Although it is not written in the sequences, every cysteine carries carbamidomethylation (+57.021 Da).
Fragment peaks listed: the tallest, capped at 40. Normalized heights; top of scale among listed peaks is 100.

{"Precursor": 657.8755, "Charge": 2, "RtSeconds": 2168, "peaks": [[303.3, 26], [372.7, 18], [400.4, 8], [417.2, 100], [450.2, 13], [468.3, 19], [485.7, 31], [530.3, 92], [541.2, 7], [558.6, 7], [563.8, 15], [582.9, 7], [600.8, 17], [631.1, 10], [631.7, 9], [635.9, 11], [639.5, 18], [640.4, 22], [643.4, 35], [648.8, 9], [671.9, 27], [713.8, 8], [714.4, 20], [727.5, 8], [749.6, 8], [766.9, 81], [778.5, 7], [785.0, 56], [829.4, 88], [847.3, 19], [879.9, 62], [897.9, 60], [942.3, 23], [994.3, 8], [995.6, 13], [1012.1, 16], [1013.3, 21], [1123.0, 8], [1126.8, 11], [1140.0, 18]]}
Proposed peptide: TSIAIDAIINQR (firm, 99%)
Elemental formula: C56H99N17O19
Calculated monoisotopic mass: 1313.7303 Da
Species: Trichococcus patagoniensis
Measured neutral mass: 1313.736 Da
Order not shown by the fragments: T1-S2, I3-A4, Q11-R12
Matched peaks:
- 417.2: y3+
- 530.3: y4+
- 829.4: y7+
- 643.4: y5+
- 303.3: y2+
- 942.3: y8+
- 714.4: y6+
- 468.3: b5-H2O+
- 563.8: y10++
- 995.6: b10-NH3+ or y9-H2O+
- 1126.8: y10+
- 648.8: parent-H2O++
- 994.3: b10-H2O+

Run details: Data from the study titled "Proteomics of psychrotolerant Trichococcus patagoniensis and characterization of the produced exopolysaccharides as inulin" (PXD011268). Sample from Trichococcus patagoniensis. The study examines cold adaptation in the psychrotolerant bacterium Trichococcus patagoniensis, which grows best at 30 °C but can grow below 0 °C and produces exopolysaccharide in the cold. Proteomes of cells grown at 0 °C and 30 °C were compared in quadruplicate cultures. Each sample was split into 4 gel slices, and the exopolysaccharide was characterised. Sample details: strain: DSM 18806T; material: cells; treatment: growth at 30 °C; extract: French press lysate, in-gel tryptic digest; fraction: gel slice b. For digestion, trypsin was used. Data were collected with CID fragmentation on LTQ Orbitrap. Low-resolution MS/MS; allow 0.5 m/z on fragment masses.